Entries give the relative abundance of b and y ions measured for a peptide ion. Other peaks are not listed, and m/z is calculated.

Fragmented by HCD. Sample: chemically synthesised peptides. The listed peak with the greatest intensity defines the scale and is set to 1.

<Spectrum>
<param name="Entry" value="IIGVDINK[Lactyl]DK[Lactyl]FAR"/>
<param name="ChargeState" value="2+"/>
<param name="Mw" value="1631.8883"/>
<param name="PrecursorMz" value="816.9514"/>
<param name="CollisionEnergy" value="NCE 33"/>
<mz>175.119 227.175 246.156 284.197 383.265 393.224 498.292 511.767 593.341 708.367 760.409 908.484 1022.527 1135.611 1250.638 1349.706 1406.727 1519.812</mz>
<intensity>0.126 0.327 0.083 0.392 0.020 0.120 0.094 0.030 0.284 0.230 0.017 0.235 0.691 0.423 0.946 0.138 1.000 0.056</intensity>
<ann>"y(1)" "b(2)" "y(2)" "b(3)" "b(4)" "y(3)" "b(5)" "y(7)(2+)" "y(4)" "y(5)" "y(12)(2+)" "y(6)" "y(7)" "y(8)" "y(9)" "y(10)" "y(11)" "y(12)"</ann>
</Spectrum>

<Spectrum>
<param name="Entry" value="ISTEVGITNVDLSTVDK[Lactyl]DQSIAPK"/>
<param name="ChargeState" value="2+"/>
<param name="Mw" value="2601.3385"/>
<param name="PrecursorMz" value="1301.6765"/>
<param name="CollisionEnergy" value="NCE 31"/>
<mz>147.113 201.123 244.166 302.171 315.203 428.287 431.214 515.319 530.282 587.304 643.377 700.388 737.393 758.404 801.435 844.441 901.463 915.478 958.520 980.492 1014.547 1073.547 1086.573 1129.573 1172.616 1201.619 1242.658 1273.663 1360.695 1473.780 1529.806 1588.807 1687.875 1801.918 1902.965</mz>
<intensity>0.093 0.033 1.000 0.118 0.835 0.031 0.431 0.130 0.287 0.428 0.168 0.096 0.093 0.321 0.160 0.048 0.051 0.027 0.113 0.017 0.225 0.809 0.019 0.164 0.188 0.016 0.069 0.488 0.562 0.022 0.023 0.635 0.214 0.101 0.236</intensity>
<ann>"y(1)" "b(2)" "y(2)" "b(3)" "y(3)" "y(4)" "b(4)" "y(5)" "b(5)" "b(6)" "y(6)" "b(7)" "y(13)(2+)" "y(7)" "b(8)" "y(15)(2+)" "y(16)(2+)" "b(9)" "y(8)" "b(18)(2+)" "b(10)" "y(9)" "y(20)(2+)" "b(11)" "y(10)" "y(22)(2+)" "b(12)" "y(11)" "y(12)" "y(13)" "b(15)" "y(14)" "y(15)" "y(16)" "y(17)"</ann>
</Spectrum>

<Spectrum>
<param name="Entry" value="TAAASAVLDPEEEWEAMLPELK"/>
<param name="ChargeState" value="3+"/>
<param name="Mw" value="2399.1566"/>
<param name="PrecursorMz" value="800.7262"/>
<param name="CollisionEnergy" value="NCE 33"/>
<mz>147.113 244.129 260.197 315.166 389.239 402.198 599.376 801.454</mz>
<intensity>0.205 0.190 0.125 0.076 0.055 0.048 0.160 1.000</intensity>
<ann>"y(1)" "b(3)" "y(2)" "b(4)" "y(3)" "b(5)" "y(5)" "y(7)"</ann>
</Spectrum>

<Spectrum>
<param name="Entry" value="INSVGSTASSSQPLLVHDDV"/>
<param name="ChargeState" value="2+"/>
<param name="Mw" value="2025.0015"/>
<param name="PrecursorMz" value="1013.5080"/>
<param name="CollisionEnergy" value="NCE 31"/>
<mz>228.134 315.166 414.235 471.256 485.199 584.267 684.344 697.352 778.384 856.429 897.455 907.488 954.969 1035.547 1119.528 1122.579 1209.611 1296.643 1367.680 1468.728 1555.760 1612.781 1798.882</mz>
<intensity>0.626 0.726 0.044 0.058 0.608 0.332 0.049 0.214 0.007 0.156 0.011 1.000 0.017 0.053 0.073 0.190 0.168 0.378 0.098 0.096 0.050 0.220 0.067</intensity>
<ann>"b(2)" "b(3)" "b(4)" "b(5)" "y(4)" "y(5)" "y(13)(2+)" "y(6)" "y(15)(2+)" "y(17)(2+)" "b(18)(2+)" "y(8)" "b(19)(2+)" "y(9)" "b(12)" "y(10)" "y(11)" "y(12)" "y(13)" "y(14)" "y(15)" "y(16)" "y(18)"</ann>
</Spectrum>

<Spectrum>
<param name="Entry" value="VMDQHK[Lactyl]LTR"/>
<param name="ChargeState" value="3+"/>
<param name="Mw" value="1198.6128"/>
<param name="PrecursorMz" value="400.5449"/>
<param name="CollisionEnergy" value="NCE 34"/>
<mz>175.119 231.116 276.167 363.716 389.251 427.746 485.259 550.779 589.367 726.426 854.484 969.511</mz>
<intensity>0.484 0.016 0.236 0.345 0.435 0.022 0.128 0.103 1.000 0.527 0.112 0.127</intensity>
<ann>"y(1)" "b(2)" "y(2)" "y(5)(2+)" "y(3)" "y(6)(2+)" "y(7)(2+)" "y(8)(2+)" "y(4)" "y(5)" "y(6)" "y(7)"</ann>
</Spectrum>